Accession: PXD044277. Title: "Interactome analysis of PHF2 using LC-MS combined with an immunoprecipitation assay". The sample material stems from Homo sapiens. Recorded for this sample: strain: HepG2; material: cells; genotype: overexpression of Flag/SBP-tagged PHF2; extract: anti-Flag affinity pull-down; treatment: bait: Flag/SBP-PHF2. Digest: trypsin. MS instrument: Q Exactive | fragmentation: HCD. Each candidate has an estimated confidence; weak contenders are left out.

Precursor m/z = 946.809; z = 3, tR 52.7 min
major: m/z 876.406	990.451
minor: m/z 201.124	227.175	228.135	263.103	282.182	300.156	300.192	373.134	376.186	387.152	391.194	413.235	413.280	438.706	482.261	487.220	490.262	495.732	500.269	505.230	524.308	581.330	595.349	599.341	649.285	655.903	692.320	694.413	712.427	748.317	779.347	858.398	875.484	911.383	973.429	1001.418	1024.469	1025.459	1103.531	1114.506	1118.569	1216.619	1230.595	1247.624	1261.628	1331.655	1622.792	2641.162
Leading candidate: VSLLE(cam)IYNEELFDLLNPSSDVSER
P(correct): 90%
PTMs: carbamidomethylation on E5
Molecular formula: C125H196N30O45
Monoisotopic mass: 2837.3971 Da
Intensity explained: 85%
Bond coverage: 16 of 23
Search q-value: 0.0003
Source protein: Kinesin-like protein KIF11 (KIF11, P52732)
Position in protein: 158-181
Identified fragments: 201.124 -> internal SL; 227.175 -> internal LL; 228.135 -> internal LN; 263.103 -> internal FD; 282.182 -> b3-18; 300.156 -> internal LE(cam); 300.192 -> b3; 373.134 -> internal NEE; 376.186 -> internal LFD; 387.152 -> internal PSSD; 391.194 -> y3; 413.280 -> b4; 438.706 -> y8(2+); 487.220 -> y9-17(2+); 490.262 -> y4; 495.732 -> y9(2+); 500.269 -> internal SLLE(cam); 505.230 -> internal ELFD; 581.330 -> b5-18; 599.341 -> b5; 692.320 -> y6; 694.413 -> b6-18; 712.427 -> b6; 779.347 -> y7; 858.398 -> y8-18; 875.484 -> b7; 876.406 -> y8; 973.429 -> y9-17; 990.451 -> y9; 1103.531 -> y10; 1118.569 -> b9; 1216.619 -> y11; 1230.595 -> b10-17; 1247.624 -> b10; 1331.655 -> y12; 1622.792 -> b13